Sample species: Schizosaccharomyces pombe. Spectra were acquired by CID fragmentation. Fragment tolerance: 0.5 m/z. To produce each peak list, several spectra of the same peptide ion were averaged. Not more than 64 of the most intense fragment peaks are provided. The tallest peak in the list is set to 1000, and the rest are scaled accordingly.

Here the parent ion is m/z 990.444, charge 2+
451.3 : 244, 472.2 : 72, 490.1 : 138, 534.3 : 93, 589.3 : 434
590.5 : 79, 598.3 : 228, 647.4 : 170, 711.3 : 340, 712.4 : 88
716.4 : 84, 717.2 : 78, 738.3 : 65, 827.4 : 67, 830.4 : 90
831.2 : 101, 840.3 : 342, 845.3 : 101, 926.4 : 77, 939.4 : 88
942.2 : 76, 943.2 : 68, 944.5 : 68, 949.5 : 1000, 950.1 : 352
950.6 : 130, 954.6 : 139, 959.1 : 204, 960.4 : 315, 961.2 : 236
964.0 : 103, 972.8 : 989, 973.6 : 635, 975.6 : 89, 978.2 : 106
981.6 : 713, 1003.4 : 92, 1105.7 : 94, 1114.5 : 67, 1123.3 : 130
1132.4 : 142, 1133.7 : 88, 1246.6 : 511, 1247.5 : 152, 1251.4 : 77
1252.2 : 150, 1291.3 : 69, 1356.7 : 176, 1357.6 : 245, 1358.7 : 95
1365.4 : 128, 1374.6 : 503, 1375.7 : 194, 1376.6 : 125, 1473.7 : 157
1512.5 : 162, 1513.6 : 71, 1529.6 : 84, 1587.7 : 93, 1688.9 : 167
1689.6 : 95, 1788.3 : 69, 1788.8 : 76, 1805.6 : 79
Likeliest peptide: QYTNVQNEYELM[+15.9949]FER (confident)
Molecular formula: C86H126N22O30S; Theoretical neutral mass: 1978.8731 Da; Explained intensity: 56%; Species: Schizosaccharomyces pombe
Ion assignments:
- 451.3: y3
- 490.1: b4-NH3
- 589.3: b5-NH3
- 598.3: y4
- 711.3: y5
- 712.4: y5 isotope
- 716.4: b6-H2O
- 830.4: b7-H2O
- 840.3: y6
- 926.4: y14++
- 949.5: a8
- 960.4: b8-NH3
- 981.6: prec-H2O++
- 1003.4: y7
- 1114.5: y8-H2O
- 1132.4: y8
- 1246.6: y9
- 1247.5: y9 isotope
- 1356.7: y10-H2O
- 1357.6: y10-NH3
- 1358.7: y10-NH3 isotope
- 1374.6: y10
- 1375.7: y10 isotope
- 1473.7: y11
- 1529.6: b12
- 1587.7: y12
- 1688.9: y13
- 1788.8: b14-NH3